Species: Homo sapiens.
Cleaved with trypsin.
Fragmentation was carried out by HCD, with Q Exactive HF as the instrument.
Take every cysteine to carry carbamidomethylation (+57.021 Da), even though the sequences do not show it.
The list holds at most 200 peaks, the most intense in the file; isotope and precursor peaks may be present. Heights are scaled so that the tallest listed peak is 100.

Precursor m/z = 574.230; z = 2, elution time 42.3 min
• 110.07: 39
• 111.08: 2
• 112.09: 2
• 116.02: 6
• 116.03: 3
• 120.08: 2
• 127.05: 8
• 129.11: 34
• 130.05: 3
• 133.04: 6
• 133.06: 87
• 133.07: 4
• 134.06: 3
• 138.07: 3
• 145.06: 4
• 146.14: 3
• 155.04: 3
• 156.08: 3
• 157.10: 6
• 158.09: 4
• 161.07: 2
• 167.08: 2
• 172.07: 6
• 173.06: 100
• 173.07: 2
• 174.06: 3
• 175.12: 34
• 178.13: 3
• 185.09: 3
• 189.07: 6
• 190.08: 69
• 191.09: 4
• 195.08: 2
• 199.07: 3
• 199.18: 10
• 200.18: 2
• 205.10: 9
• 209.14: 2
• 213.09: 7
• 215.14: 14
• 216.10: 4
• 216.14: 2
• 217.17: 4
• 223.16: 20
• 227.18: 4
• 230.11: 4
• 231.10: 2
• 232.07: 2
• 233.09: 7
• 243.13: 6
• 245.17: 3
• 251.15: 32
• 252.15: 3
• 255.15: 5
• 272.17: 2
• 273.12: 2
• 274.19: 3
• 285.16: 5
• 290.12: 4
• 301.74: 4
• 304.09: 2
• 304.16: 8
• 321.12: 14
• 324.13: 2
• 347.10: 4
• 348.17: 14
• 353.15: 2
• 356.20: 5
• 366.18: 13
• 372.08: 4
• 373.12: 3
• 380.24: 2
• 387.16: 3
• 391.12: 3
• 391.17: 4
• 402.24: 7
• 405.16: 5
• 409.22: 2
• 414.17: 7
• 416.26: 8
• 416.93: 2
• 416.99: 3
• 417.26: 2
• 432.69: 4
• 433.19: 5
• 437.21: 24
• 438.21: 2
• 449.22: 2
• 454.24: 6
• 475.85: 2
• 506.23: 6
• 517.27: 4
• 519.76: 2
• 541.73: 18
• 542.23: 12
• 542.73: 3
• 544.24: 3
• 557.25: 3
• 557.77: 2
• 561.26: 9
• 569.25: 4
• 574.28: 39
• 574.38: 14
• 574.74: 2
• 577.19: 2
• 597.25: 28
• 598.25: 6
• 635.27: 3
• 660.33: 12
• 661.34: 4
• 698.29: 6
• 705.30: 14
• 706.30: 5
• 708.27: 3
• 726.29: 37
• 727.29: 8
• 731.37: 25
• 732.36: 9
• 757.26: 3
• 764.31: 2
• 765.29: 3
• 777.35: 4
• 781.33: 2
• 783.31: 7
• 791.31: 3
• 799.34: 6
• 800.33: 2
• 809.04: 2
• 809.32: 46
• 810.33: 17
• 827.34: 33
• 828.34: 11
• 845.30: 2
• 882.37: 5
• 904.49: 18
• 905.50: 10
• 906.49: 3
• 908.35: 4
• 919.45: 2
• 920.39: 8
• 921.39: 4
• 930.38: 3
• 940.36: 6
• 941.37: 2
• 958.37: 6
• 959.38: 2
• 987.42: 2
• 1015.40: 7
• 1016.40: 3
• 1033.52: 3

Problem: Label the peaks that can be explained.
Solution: 133.06: y1, 190.08: y2, 321.12: y3, 251.15: b2, 366.18: b3, 437.21: b4, 597.25: b5, 726.29: b6, 827.34: b7, 414.17: b7(2+), 958.37: b8, 1015.40: b9, 116.03: y1-NH3, 172.07: y2-H2O, 173.06: y2-NH3, 304.09: y3-NH3, 348.17: b3-H2O, 809.32: b7-H2O, 405.16: b7-H2O(2+), 940.36: b8-H2O, 223.16: a2, 409.22: a4, 569.25: a5, 698.29: a6, 799.34: a7, 930.38: a8, 161.07: MG-CO internal, 189.07: MG internal, 205.10: TM-CO internal, 213.09: ET-H2O internal, 231.10: ET internal, 232.07: AC internal, 233.09: TM internal, 290.12: TMG internal, 347.10: DAC internal, 110.07: immonium H, 133.04: immonium C(cam), 111.08: immonium H M+1, 134.06: y1 M+1, 174.06: y2-NH3 M+1, 191.09: y2 M+1, 252.15: b2 M+1, 438.21: b4 M+1, 598.25: b5 M+1, 727.29: b6 M+1, 810.33: b7-H2O M+1, 828.34: b7 M+1, 941.37: b8-H2O M+1, 959.38: b8 M+1, 1016.40: b9 M+1

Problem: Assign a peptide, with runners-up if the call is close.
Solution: HLDACETMGN
Assignment confidence: confident

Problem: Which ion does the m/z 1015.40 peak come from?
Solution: Ion b9 is the peak at m/z 1015.40: the first 9 residues (HLDACETMG), charge 1+.

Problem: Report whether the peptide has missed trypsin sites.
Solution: No missed cleavages.

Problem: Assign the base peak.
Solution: That peak, m/z 173.06, is y2-NH3: the last 2 residues (GN), charge 1+ after loss of ammonia.